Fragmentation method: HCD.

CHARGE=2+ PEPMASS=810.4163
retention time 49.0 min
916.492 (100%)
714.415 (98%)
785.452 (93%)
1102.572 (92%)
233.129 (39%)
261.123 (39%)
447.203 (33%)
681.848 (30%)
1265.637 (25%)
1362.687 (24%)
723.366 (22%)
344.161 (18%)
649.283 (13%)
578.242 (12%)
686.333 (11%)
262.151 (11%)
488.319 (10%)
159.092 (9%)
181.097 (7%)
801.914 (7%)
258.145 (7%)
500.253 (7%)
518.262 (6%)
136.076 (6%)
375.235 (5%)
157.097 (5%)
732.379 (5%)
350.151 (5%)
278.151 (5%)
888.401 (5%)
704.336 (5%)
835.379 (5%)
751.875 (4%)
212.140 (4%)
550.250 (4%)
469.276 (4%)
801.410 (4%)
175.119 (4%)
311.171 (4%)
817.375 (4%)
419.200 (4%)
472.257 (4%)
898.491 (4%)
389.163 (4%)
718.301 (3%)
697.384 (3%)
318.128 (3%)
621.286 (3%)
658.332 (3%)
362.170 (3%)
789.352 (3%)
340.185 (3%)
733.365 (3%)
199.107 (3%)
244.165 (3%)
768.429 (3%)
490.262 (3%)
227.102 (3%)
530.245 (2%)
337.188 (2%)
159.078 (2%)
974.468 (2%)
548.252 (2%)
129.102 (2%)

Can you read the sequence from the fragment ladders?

The precursor ion (m/z 810.4163, charge 2+) has a neutral mass of 1618.818 Da.

With water plus a proton (19.018) as the starting point, the y ladder from the C-terminus reads:
y1 175.119: +156.101 = R
y2 262.151: +87.032 = S
y3 375.235: +113.084 = L/I
y4 488.319: +113.084 = L/I
y6 714.415: +226.096 = a gap, perhaps E + P
y7 785.452: +71.037 = A
y8 916.492: +131.040 = M
y9 1102.572: +186.080 = W
y10 1265.637: +163.065 = Y
y11 1362.687: +97.050 = P
Final y -> MH+: 257.14 = a gap, perhaps E + K, or R + T

b series, N-terminal end first, starting from the mass of a proton (1.007):
b ion 157.097: +156.090 = a gap, perhaps R, or G + V
b ion 258.145: +101.048 = T
b ion 518.262: +260.117 = a gap, perhaps L/I + M(+15.99), or P + Y
b ion 704.336: +186.074 = W
b ion 835.379: +131.043 = M

Putting the steps together: {156.090}TPYWMA{226.096}LLSR. This is not a full sequence. Each L may be isoleucine.

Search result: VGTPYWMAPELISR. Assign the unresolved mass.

- VG: calculated 156.090, observed 156.090
- PE: calculated 226.095, observed 226.096
Total: 1618.818 Da calculated, 1618.818 Da from the precursor.

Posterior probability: 0.99
Fragment ions: 129.102 a2 | 136.076 Imm-Y | 157.097 b2 | 159.078 int GT | 159.092 Imm-W | 175.119 y1 | 181.097 int TP-H2O | 199.107 int TP | 227.102 int PE | 233.129 int PY-CO | 258.145 b3 | 261.123 int PY | 262.151 y2 | 318.128 int WM | 337.188 b4-H2O | 340.185 int PEL | 344.161 int TPY-H2O | 350.151 int YW | 362.170 int TPY | 375.235 y3 | 389.163 int WMA | 447.203 int PYW | 488.319 y4 | 500.253 b5-H2O | 518.262 b5 | 548.252 int TPYW | 578.242 int PYWM | 649.283 int PYWMA | 681.848 y11++ | 686.333 b6-H2O | 697.384 y6-NH3 | 704.336 b6 | 714.415 y6 | 723.366 y12-H2O++ | 751.875 y13-H2O++ | 768.429 y7-NH3 | 785.452 y7 | 801.410 precursor-H2O++ | 801.914 precursor-H2O++ isotope | 817.375 b7-H2O | 835.379 b7 | 888.401 b8-H2O | 916.492 y8 | 1102.572 y9 | 1265.637 y10 | 1362.687 y11